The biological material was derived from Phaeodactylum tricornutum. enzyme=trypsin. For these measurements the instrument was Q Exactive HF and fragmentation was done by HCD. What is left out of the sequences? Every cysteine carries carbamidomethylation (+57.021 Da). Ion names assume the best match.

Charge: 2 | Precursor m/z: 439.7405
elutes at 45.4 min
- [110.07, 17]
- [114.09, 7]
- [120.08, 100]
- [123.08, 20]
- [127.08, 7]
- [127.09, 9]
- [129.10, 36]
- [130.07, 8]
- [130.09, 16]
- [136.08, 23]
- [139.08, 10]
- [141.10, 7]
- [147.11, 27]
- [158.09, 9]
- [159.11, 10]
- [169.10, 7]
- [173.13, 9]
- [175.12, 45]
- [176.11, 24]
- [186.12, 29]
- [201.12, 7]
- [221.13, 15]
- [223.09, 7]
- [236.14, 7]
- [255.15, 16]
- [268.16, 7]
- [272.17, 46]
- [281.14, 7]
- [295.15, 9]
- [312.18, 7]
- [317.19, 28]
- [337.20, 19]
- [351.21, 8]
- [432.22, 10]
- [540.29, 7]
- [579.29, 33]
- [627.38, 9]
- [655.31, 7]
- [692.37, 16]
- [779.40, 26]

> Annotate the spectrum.
175.12 -> y1 +R, 317.19 -> y3 +AA, 432.22 -> y4 +D, 579.29 -> y5 +F, 692.37 -> y6 +L, 779.40 -> y7 +S, 158.09 -> y1-17, 169.10 -> b2-18, 159.11 -> a2, 120.08 -> immonium F

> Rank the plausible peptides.
VSLFDAAR
P(correct): 99%

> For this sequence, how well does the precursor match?
Theoretical m/z 439.7402; mass error +0.8 ppm.